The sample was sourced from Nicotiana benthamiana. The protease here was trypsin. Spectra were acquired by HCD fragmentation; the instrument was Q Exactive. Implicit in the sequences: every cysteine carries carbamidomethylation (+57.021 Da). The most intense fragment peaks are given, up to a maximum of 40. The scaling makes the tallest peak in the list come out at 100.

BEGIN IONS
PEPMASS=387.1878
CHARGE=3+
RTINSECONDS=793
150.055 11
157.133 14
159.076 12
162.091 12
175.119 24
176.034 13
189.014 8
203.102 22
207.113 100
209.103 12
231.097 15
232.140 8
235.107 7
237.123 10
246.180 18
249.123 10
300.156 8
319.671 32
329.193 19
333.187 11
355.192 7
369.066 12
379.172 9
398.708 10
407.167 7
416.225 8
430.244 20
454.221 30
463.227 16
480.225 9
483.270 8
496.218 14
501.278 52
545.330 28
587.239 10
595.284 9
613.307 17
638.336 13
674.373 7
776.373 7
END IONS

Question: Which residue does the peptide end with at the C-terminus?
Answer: Arginine, written R.

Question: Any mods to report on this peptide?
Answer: No, none.

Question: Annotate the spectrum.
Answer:
ion	m/z
y1	175.119
y2	232.140
y3	329.193
y4	430.244
y5	501.278
y6	638.336
y6^2+	319.671
y7^2+	355.192
y8^2+	398.708
y9^2+	463.227
b2	235.107
y5-H2O	483.270
y9-H2O^2+	454.221
a2	207.113
SA internal	159.076
AH internal	209.103

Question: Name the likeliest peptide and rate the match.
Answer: SFESAHATPGR [very strong]